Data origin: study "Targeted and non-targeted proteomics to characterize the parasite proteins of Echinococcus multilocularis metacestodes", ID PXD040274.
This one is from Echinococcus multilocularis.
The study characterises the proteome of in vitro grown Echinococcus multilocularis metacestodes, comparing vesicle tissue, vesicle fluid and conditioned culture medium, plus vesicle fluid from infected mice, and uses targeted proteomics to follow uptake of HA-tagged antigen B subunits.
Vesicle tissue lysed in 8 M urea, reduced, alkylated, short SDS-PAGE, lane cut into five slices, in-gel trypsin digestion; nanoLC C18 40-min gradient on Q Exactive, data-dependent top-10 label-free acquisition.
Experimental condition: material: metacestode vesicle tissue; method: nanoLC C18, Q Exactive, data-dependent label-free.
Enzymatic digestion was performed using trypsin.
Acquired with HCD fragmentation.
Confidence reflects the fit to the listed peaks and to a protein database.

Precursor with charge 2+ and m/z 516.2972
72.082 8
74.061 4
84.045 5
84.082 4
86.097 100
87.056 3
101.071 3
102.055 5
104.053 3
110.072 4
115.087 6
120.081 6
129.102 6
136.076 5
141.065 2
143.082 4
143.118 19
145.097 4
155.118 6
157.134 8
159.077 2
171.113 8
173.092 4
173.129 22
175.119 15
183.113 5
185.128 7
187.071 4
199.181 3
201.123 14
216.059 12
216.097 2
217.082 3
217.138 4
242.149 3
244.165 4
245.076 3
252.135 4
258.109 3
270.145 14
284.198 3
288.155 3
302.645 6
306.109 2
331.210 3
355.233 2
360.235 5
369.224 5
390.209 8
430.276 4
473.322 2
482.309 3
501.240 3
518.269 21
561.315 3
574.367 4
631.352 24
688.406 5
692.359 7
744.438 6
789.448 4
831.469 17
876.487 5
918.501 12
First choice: LSSLLQNTR (confidence 99%)
PTMs: none | Elemental formula: C43H78N14O15 | Monoisotopic mass: 1030.5771 Da | Precursor mass error: +2.7 ppm | From protein: Aldehyde dehydrogenase (A0A068Y8L2) | Protein positions: 291-299 | Taxon: Echinococcus multilocularis | Measured neutral mass: 1030.580 Da | Stretches of unproven order: N7-T8
Fragment matches:
| m/z | ion |
|---|---|
| 74.06 | imm T |
| 84.05 | imm Q-NH3 |
| 86.10 | imm L/I |
| 87.06 | imm N |
| 101.07 | imm Q |
| 173.13 | a2 |
| 175.12 | y1 |
| 183.11 | b2-H2O |
| 201.12 | b2 |
| 216.10 | internal NT |
| 242.15 | internal LQ |
| 270.15 | b3-H2O |
| 288.16 | b3 |
| 390.21 | y3 |
| 501.24 | y4-NH3 |
| 518.27 | y4 |
| 631.35 | y5 |
| 744.44 | y6 |
| 831.47 | y7 |
| 918.50 | y8 |
Probable co-eluting peptide: GLLAADESTNTIGKR (3+), giving b2 171.11, b3 284.20, b4 355.23, y3 360.24, y4 473.32, y5 574.37, y6 688.41, y8 876.49